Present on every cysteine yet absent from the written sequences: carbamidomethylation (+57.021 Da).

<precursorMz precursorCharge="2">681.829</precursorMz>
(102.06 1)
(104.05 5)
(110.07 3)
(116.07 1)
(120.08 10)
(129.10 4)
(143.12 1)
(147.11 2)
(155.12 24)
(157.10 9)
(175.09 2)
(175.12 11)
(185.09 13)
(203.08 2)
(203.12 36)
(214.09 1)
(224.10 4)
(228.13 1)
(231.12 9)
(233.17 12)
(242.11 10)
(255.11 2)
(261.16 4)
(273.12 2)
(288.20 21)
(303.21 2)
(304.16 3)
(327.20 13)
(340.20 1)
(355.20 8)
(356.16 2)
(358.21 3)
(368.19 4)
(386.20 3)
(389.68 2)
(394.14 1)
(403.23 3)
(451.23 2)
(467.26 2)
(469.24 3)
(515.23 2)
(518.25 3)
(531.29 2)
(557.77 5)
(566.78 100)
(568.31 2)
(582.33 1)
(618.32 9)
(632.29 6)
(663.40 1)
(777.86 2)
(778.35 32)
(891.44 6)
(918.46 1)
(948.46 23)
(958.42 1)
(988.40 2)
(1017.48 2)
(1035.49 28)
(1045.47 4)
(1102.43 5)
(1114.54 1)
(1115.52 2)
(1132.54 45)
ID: VMPSGICSQVER
Match probability: 99%
Formula: C55H95N17O19S2
Matched intensity: 73%
Bond coverage: 11 of 11
Observed mass: 1361.643 Da
Order taken from the database: none
Matched peaks: immonium E 102.06; immonium M 104.05; internal PS-CO 157.10; y(1) 175.12; internal PS 185.09; a(2) 203.12; internal PSG-H2O 224.10; internal QV 228.13; b(2) 231.12; internal PSG 242.11; y(2) 304.16; internal PSGI 355.20; y(3)-NH3 386.20; y(6)++ 389.68; y(3) 403.23; internal PSGIC 515.23; y(9)++ 518.25; y(4) 531.29; y(10)-H2O++ 557.77; y(10)++ 566.78; y(5) 618.32; y(11)++ 632.29; y(6) 778.35; y(7) 891.44; y(8) 948.46; y(9)-H2O 1017.48; y(9) 1035.49; y(10)-H2O 1114.54; y(10)-NH3 1115.52; y(10) 1132.54

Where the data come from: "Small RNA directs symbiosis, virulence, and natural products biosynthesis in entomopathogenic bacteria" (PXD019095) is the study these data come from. Organism: Photorhabdus laumondii. Proteins were cut into peptides with trypsin. Instrument | Q Exactive.